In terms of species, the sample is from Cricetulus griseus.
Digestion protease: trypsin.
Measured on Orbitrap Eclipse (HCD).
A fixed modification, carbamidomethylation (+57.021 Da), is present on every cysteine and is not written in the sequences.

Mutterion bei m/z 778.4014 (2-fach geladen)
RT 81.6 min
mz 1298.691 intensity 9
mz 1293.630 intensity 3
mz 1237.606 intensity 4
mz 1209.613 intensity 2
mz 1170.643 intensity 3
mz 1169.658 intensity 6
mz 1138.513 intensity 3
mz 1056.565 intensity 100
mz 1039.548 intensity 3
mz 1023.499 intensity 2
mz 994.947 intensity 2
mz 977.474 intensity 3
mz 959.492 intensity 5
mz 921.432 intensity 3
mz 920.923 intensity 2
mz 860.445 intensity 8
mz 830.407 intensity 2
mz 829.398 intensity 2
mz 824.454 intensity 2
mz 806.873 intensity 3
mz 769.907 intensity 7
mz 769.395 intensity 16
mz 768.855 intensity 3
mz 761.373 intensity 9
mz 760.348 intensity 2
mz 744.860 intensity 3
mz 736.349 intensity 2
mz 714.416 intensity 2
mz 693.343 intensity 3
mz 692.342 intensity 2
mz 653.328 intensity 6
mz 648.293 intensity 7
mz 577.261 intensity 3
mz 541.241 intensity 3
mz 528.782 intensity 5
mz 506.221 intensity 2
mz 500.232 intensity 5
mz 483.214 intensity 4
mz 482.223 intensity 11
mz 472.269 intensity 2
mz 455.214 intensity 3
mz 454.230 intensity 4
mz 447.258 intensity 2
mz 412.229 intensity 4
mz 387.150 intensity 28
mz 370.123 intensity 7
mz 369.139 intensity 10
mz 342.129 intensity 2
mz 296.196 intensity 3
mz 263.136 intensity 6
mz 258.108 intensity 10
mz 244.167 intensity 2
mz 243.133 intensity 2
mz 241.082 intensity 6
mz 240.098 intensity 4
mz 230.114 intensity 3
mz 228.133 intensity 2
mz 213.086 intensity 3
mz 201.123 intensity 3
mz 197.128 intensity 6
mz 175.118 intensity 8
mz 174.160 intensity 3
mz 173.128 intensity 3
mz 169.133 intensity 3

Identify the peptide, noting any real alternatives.
QEEIPVVIAASEDR (0.99)

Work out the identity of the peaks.
1056.565 (y10), 387.150 (b3), 769.395 (precursor-18(2+)), 482.223 (b4-18), 258.108 (b2), 369.139 (b3-18), 761.373 (y7), 1298.691 (y12), 860.445 (y8), 175.118 (y1), 648.293 (y6), 370.123 (b3-17), 1169.658 (y11), 241.082 (b2-17), 197.128 (int(PV)), 500.232 (b4), 528.782 (y10(2+)), 240.098 (b2-18), 169.133 (int(PV-28)), 1039.548 (y10-17), 577.261 (y5), 296.196 (int(PVV)), 230.114 (a2), 506.221 (y4), 243.133 (int(EI))